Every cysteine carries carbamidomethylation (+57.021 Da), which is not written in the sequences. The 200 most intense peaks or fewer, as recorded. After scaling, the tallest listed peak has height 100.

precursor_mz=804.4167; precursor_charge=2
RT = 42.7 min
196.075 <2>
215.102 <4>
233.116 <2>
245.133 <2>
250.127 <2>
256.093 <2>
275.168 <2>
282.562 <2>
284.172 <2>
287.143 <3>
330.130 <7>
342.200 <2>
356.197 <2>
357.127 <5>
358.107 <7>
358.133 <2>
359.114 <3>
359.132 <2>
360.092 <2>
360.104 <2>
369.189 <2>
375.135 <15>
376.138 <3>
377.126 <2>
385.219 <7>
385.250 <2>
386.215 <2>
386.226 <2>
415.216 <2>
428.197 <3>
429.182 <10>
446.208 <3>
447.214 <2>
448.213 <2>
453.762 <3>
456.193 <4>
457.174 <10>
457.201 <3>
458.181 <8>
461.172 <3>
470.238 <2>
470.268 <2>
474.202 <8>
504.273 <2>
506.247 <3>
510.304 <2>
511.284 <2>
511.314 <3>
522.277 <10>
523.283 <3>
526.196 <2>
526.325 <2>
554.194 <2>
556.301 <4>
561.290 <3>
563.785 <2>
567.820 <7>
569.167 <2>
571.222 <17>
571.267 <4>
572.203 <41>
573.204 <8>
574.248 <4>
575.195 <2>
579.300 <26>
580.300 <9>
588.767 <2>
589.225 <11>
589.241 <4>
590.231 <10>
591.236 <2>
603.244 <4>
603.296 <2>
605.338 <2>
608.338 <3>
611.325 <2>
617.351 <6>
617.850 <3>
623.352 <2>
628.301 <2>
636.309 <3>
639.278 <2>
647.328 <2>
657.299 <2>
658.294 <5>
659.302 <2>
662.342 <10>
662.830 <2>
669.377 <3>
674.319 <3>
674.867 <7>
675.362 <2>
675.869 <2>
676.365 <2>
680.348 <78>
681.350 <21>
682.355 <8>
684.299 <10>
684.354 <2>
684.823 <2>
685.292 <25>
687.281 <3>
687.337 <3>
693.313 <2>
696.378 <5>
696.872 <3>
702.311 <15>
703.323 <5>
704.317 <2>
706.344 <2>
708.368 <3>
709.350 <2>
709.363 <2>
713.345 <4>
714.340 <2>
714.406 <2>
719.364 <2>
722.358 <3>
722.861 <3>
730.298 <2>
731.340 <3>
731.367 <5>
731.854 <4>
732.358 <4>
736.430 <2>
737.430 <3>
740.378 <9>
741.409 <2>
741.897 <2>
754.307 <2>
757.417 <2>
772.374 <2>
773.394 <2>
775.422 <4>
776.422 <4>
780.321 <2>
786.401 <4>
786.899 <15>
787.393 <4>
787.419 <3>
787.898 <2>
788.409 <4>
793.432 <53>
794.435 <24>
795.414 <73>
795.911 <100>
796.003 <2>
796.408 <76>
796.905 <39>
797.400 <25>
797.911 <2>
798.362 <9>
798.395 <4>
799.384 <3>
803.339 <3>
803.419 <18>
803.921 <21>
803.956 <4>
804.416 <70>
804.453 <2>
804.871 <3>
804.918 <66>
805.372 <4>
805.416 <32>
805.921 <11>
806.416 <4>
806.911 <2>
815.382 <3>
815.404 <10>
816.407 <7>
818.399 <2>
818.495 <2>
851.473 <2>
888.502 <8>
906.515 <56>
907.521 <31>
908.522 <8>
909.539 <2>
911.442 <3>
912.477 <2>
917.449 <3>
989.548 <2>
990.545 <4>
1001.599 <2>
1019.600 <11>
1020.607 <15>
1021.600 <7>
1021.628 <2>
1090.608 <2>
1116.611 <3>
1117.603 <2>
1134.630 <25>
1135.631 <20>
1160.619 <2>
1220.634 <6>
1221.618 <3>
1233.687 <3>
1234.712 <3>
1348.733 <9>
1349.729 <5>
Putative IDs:
- QMDVDILITGHTHK, 0.99
Modified residues: none
Bonds covered: 13 of 13
Residues whose order the peaks leave open: none
Labelled peaks: 284.172 = y2, 385.219 = y3, 522.277 = y4, 579.300 = y5, 680.348 = y6, 793.432 = y7, 906.515 = y8, 453.762 = y8 2+, 1019.600 = y9, 510.304 = y9 2+, 1134.630 = y10, 567.820 = y10 2+, 1233.687 = y11, 617.351 = y11 2+, 1348.733 = y12, 674.867 = y12 2+, 740.378 = y13 2+, 375.135 = b3, 474.202 = b4, 589.225 = b5, 702.311 = b6, 815.404 = b7, 662.830 = b12 2+, 731.367 = b13 2+, 504.273 = y4-H2O, 561.290 = y5-H2O, 662.342 = y6-H2O, 775.422 = y7-H2O, 888.502 = y8-H2O, 1001.599 = y9-H2O, 1116.611 = y10-H2O, 608.338 = y11-H2O 2+, 357.127 = b3-H2O, 358.107 = b3-NH3, 456.193 = b4-H2O, 457.174 = b4-NH3, 571.222 = b5-H2O, 572.203 = b5-NH3, 684.299 = b6-H2O, 685.292 = b6-NH3, 798.362 = b7-NH3, 911.442 = b8-NH3, 603.296 = b11-H2O 2+, 722.358 = b13-H2O 2+, 446.208 = a4, 674.319 = a6, 795.414 = p-H2O 2+, 795.911 = p-NH3 2+, 804.416 = p 2+, 215.102 = int. DV, 330.130 = int. DVD, 342.200 = int. DIL, 461.172 = int. MDVD, 358.133 = b3-H2O isotope, 359.114 = b3-NH3 isotope, 376.138 = b3 isotope, 386.226 = y3 isotope, 523.283 = y4 isotope, 573.204 = b5-NH3 isotope, 580.300 = y5 isotope, 617.850 = y11 2+ isotope, 681.350 = y6 isotope, 682.355 = y6 2nd isotope, 722.861 = b13-H2O 2+ isotope, 776.422 = y7-H2O isotope, 794.435 = y7 isotope, 796.408 = p-NH3 2+ isotope, 796.905 = p-NH3 2+ 2nd isotope, 797.400 = p-NH3 2+ 3rd isotope, 804.918 = p 2+ isotope, 805.416 = p 2+ 2nd isotope, 805.921 = p 2+ 3rd isotope, 816.407 = b7 isotope, 907.521 = y8 isotope, 908.522 = y8 2nd isotope, 1135.631 = y10 isotope, 1349.729 = y12 isotope

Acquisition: Sample origin: Adineta vaga. Recorded for this sample: material: whole animal soluble protein extract. The digesting enzyme was trypsin. Analysis was carried out on timsTOF Pro.